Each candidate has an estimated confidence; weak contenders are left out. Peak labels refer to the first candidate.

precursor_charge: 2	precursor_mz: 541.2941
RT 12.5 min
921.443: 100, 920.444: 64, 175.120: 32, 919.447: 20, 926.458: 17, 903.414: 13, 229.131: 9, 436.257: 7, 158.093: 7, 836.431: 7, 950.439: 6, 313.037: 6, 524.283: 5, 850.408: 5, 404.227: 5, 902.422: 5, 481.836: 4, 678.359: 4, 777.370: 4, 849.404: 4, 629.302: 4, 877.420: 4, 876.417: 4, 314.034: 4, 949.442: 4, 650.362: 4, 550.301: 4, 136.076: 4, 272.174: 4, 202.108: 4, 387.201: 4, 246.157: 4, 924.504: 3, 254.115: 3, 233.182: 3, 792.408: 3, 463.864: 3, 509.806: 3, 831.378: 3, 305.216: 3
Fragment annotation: 158.093 is y1-NH3, 175.120 is y1, 229.131 is y2-NH3, 246.157 is y2, 305.216 is cleaved tag, 387.201 is y4-NH3, 404.227 is y4, 436.257 is b1, 550.301 is b2, 629.302 is y6-NH3, 650.362 is a3, 678.359 is b3, 836.431 is b5
Proposed peptide: (tmtpro)-MNQGTAR
Estimated probability: 99%
Other contenders: nothing close
Chemical formula: C37[13C]7H77N13[15N]2O14S | Backbone bonds with an ion: 5 of 6 | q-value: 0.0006 | Precursor neutral mass: 1080.574 Da | Residues the ladder does not order: G4-T5

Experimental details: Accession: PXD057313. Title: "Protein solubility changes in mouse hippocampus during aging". The sample under study is from Mus musculus. Sample details: run type: fraction series; material: hippocampus; fraction: 34. Protease: trypsin. Setup: Orbitrap Exploris 480, HCD.